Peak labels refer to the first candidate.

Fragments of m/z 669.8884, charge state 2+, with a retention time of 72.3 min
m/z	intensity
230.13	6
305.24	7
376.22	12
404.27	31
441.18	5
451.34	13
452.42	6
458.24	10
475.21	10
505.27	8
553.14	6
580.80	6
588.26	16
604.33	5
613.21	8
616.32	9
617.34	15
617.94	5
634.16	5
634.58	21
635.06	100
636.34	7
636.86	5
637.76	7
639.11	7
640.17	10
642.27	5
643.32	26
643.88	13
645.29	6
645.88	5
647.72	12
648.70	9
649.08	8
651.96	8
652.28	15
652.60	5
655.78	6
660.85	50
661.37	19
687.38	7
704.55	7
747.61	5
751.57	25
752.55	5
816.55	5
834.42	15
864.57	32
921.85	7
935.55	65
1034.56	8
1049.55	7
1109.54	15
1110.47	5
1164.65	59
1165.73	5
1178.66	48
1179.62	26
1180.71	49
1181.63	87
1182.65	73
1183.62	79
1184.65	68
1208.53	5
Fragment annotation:
* 935.55 = y8
* 1164.65 = b8
* 660.85 = precursor-18^2
* 864.57 = b5
* 404.27 = b1
* 751.57 = b4
* 588.26 = y5
* 834.42 = y7
* 652.28 = b3
* 376.22 = a1
* 458.24 = y4-17
* 475.21 = y4
* 505.27 = b2
* 687.38 = y6
* 1049.55 = b7
* 1165.73 = b8 iso1
* 752.55 = b4 iso1
* 816.55 = y7-18
Best match: (tmtpro)-VTFVIGQDR
Confidence: near certain
Modifications: a TMTpro tag on the N-terminus | Monoisotopic mass: 1337.7628 Da | Matched intensity: 31% | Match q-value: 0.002 | Protein match: thioredoxin-dependent peroxiredoxin (KY5_7871, A0A291QMF8) | Observed mass: 1337.762 Da | Order not shown by the fragments: G6-Q7

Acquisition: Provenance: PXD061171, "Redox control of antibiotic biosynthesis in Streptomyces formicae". Sampled organism(s): Streptomyces formicae. Sample conditions: material: whole-cell biomass; medium: SFM agar; time: 5 days growth. The enzyme used for digestion was trypsin. How were the spectra acquired? On Orbitrap Eclipse, using CID. The fragment scans are low resolution (about ±0.5 m/z).